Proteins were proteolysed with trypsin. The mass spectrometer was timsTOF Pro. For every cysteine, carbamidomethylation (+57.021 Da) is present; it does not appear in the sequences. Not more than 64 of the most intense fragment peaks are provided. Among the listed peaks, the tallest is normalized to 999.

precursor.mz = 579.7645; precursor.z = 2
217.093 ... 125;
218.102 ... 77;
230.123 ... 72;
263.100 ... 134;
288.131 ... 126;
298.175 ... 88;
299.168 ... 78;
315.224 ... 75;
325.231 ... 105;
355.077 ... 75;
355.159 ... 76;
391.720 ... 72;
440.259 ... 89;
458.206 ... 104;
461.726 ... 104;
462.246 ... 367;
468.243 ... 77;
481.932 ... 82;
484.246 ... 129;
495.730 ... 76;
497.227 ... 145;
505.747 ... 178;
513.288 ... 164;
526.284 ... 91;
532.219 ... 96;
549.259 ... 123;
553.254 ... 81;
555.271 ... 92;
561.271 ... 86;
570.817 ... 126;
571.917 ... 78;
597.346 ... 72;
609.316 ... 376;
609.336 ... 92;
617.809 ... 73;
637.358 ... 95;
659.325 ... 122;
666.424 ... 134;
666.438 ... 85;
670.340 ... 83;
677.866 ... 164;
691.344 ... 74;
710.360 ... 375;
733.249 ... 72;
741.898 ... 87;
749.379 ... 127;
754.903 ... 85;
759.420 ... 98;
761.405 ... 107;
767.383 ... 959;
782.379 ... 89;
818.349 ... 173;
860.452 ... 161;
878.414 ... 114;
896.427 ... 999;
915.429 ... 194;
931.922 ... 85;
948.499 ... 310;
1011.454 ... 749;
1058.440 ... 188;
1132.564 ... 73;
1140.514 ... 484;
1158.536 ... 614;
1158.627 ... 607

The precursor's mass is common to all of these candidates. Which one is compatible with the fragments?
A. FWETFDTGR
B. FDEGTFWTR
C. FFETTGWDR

Best fit: B
Ion matches (b and y): 1 for A, 7 for B and 1 for C.

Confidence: 0.99
Assignments:
mz,ion
263.100,b2
462.246,y3
497.227,y8-H2O²⁺
609.316,y4
710.360,y5
749.379,y6-H2O
767.383,y6
878.414,y7-H2O
896.427,y7
1011.454,y8